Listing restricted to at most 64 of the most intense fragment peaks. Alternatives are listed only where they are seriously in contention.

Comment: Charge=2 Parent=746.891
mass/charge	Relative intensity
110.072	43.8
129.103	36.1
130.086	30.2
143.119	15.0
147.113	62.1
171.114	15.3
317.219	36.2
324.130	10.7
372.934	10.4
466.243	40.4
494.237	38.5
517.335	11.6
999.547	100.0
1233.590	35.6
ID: AVGEHPQAADTVGIK (confidence 90%)
Mods: none
Bonds covered: 6 of 14
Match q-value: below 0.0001
Observed mass: 1491.767 Da
Peak identities: {"y1": 147.113, "y3": 317.219, "y5": 517.335, "y10": 999.547, "b2": 171.114, "b5": 494.237, "b13": 1233.590, "y1-H2O": 129.103, "y1-NH3": 130.086, "a2": 143.119, "a5": 466.243, "internal-GEH": 324.130, "immonium H": 110.072}

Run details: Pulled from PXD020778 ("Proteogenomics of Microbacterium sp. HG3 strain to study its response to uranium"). In terms of species, the sample is from Microbacterium sp. Recorded for this sample: strain: HG3. Enzyme: trypsin. Measurements were performed with Q Exactive HF as the instrument.